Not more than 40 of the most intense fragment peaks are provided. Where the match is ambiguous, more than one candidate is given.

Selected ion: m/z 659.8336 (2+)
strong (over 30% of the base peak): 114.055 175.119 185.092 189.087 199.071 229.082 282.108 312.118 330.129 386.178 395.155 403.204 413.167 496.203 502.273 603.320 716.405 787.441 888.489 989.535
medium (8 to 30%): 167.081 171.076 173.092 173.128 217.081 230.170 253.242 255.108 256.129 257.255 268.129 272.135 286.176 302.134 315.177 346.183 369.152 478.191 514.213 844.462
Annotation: {"b1": 114.055, "int TA": 173.092, "y1": 175.119, "int DT-CO": 189.087, "int DT-H2O": 199.071, "int DT": 217.081, "b2": 229.082, "y2-NH3": 272.135, "int TAL": 286.176, "a3": 302.134, "b3-H2O": 312.118, "b3": 330.129, "y3": 346.183, "y4-NH3": 386.178, "y4": 403.204, "b4-H2O": 413.167, "y5": 502.273, "b5-H2O": 514.213, "y6": 603.320, "y7": 716.405, "y8": 787.441, "y9": 888.489, "y10": 989.535}
Candidates, best first:
1) (+42.01)-ADTTTALTVGGNR	99%
Modified residues: acetylation on the N-terminus; Molecular formula: C53H91N17O22; Precursor mass error: +0.1 ppm; Explained intensity: 71%; Cleavages seen: 11 of 12; From protein: T-complex protein 1 subunit alpha (MGAL_10B085441, A0A8B6DIG2); Residues: 2-14

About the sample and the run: Sample origin: Mytilus galloprovincialis. Conditions of this sample: material: oocytes; multiplexed conditions: seawater control, DMSO 1.5 M, ethylene glycol 1.5 M, each cryoprotectant with flash freezing or monitored slow freezing; fraction: 1. The protease here was trypsin. Analysis was carried out on LTQ Orbitrap Elite.